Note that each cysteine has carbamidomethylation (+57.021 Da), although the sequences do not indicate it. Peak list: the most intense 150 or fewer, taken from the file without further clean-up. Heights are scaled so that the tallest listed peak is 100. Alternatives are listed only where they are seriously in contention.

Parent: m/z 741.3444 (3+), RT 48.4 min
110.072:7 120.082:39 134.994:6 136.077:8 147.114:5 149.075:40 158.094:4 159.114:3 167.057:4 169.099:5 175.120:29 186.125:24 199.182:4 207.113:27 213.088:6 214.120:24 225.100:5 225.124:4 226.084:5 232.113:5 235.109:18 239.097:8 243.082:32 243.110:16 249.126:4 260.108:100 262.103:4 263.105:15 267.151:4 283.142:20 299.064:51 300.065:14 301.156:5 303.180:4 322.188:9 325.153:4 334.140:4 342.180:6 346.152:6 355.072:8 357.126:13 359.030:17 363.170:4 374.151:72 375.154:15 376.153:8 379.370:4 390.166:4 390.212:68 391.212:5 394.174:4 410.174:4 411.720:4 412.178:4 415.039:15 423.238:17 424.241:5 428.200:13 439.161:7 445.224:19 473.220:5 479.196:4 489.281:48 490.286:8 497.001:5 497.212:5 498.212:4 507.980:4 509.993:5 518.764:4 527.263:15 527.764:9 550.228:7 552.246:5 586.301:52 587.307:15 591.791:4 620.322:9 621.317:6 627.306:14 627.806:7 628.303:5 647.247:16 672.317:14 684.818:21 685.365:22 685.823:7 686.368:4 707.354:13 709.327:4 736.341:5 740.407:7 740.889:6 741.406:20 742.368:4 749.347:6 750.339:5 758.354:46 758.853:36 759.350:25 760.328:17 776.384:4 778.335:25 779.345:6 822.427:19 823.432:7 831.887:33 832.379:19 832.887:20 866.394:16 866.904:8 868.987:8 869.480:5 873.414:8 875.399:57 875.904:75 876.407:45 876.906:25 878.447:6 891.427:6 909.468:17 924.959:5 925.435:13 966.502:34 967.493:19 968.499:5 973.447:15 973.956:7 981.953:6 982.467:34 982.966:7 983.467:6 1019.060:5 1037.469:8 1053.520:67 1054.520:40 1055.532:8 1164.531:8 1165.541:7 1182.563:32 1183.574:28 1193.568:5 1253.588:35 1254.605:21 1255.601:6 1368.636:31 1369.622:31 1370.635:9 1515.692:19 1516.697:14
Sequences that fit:
#1 MQNVSFFDAESGSHVYTFR (confidence 99%)
Mods: none
Intensity explained: 64%
Precursor neutral mass: 2221.011 Da
Explained peaks:
- y1, 175.120
- y2, 322.188
- y3, 423.238
- y4, 586.301
- y5, 685.365
- y6, 822.427
- y6^2, 411.720
- y7, 909.468
- y8, 966.502
- y9, 1053.520
- y9^2, 527.263
- y10, 1182.563
- y10^2, 591.791
- y11, 1253.588
- y11^2, 627.306
- y12, 1368.636
- y12^2, 684.818
- y13, 1515.692
- y13^2, 758.354
- y14^2, 831.887
- y15^2, 875.399
- y17^2, 981.953
- b2, 260.108
- b3, 374.151
- b4, 473.220
- y1-NH3, 158.094
- y13-H2O^2, 749.347
- y15-H2O^2, 866.394
- y17-NH3^2, 973.447
- y18-NH3^2, 1037.469
- b2-NH3, 243.082
- b3-NH3, 357.126
- b14-H2O^2, 760.328
- a2, 232.113
- a3, 346.152
- a4, 445.224
- internal NV-CO, 186.125
- internal SF-CO, 207.113
- internal NV, 214.120
- internal SH, 225.100
- internal SF, 235.109
- internal QN, 243.110
- internal TF, 249.126
- internal FD, 263.105
- internal NVS-H2O, 283.142
- internal NVS, 301.156
- internal FDA, 334.140
- internal QNV, 342.180
- internal FFD, 410.174
- imm. H, 110.072
- imm. F, 120.082
- imm. Y, 136.077
- b3 isotope, 375.154
- b3 2nd isotope, 376.153
- y3 isotope, 424.241
- y9^2 isotope, 527.764
- y4 isotope, 587.307
- y11^2 isotope, 627.806
- y11^2 2nd isotope, 628.303
- y5 isotope, 686.368
- y13^2 isotope, 758.853
- y13^2 2nd isotope, 759.350
- y6 isotope, 823.432
- y15^2 isotope, 875.904
- y15^2 2nd isotope, 876.407
- y15^2 3rd isotope, 876.906
- y17-NH3^2 isotope, 973.956
- y9 isotope, 1054.520
- y9 2nd isotope, 1055.532
- y10 isotope, 1183.574
- y13 isotope, 1516.697

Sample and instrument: Species of origin: Homo sapiens. The data were collected using HCD fragmentation.